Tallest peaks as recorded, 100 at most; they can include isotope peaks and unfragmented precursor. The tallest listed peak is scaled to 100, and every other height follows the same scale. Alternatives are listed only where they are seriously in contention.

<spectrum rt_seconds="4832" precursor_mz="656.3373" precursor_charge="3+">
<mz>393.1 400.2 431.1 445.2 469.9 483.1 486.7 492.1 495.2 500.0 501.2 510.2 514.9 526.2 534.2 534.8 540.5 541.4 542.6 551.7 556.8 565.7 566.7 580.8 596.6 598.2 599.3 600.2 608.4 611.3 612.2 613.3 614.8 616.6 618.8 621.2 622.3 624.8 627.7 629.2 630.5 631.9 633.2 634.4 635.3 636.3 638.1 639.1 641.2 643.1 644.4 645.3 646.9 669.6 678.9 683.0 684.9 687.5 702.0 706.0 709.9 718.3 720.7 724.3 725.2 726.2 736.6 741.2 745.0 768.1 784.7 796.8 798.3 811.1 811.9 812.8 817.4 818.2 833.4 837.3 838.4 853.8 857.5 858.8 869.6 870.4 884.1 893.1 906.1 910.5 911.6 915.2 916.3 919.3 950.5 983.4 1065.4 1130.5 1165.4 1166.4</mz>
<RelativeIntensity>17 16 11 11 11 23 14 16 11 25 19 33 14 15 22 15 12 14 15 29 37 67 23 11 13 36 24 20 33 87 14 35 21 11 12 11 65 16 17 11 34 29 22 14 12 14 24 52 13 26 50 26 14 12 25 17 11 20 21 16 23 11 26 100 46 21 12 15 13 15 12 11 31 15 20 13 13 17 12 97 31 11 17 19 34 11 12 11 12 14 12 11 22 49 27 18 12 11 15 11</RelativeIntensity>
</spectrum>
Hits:
* HDFKDGICTLLITEFSK 0.99
Chemical formula: C89H139N21O27S; Matched intensity: 33%; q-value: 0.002; Neutral mass: 1965.990 Da
Labelled peaks:
* 400.2 = b3
* 510.2 = y4
* 526.2 = y9(2+)
* 556.8 = b10-H2O(2+)
* 565.7 = b10(2+)
* 611.3 = y5
* 612.2 = y5 13C
* 613.3 = b11-H2O(2+)
* 622.3 = b11(2+)
* 678.9 = b12(2+)
* 724.3 = y6
* 725.2 = y6 13C
* 837.3 = y7
* 838.4 = y7 13C
* 916.3 = b8
* 950.5 = y8
* 1130.5 = b10

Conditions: The protein sample was treated with trypsin for digestion. The data were collected using CID fragmentation. Fragment m/z values are accurate only to about 0.5.